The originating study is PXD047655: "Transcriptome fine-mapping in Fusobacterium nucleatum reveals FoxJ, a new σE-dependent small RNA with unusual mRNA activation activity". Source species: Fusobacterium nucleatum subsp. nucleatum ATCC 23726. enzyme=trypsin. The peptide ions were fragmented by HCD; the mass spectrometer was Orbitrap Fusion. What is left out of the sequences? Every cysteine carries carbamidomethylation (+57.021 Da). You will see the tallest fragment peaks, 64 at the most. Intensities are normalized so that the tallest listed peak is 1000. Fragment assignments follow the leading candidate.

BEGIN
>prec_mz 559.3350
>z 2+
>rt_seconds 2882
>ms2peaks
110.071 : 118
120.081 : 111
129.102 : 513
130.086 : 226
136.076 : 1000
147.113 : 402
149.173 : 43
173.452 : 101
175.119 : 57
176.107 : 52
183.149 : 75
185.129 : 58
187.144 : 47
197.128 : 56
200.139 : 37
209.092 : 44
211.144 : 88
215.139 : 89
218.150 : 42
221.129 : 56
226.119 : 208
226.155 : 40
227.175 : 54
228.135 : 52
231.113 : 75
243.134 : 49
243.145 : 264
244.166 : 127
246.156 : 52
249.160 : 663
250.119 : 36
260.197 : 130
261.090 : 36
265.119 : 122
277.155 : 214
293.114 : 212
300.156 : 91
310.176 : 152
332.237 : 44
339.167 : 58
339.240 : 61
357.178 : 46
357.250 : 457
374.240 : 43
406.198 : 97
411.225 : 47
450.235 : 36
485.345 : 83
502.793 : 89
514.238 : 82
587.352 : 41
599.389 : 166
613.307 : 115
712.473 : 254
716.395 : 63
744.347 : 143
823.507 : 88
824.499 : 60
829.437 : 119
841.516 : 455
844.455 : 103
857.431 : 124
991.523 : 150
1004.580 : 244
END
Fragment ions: y1 +K 147.11, y2 +I 260.20, y3 +P 357.25, y4 +K 485.35, y5 +N 599.39, y6 +I 712.47, y7 +E 841.52, y8 +Y 1004.58, y8 2+ 502.79, b2 +IY 277.16, b3 +E 406.20, y1-H2O 129.10, y1-NH3 130.09, y3-H2O 339.24, y7-H2O 823.51, a2 249.16, int(PI-CO) 183.15, int(IN-CO) 200.14, int(PI) 211.14, int(EI-CO) 215.14, int(KP) 226.16, int(IN) 228.14, int(EI) 243.13, int(NK) 243.15, int(YE-CO) 265.12, int(YE) 293.11, int(EIN-H2O) 339.17, int(EIN) 357.18, immonium Y 136.08
Sequence: IYEINKPIK 99%
Modified residues: none | Molecular formula: C53H88N12O14 | Cleavages seen: 8 of 8 | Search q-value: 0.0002
Probable second peptide in the scan: KFQELVEAR (2+, m/z 560.31): y1 175.12, y2 246.16, y5 587.35, y6 716.40, y7 844.46, y8 991.52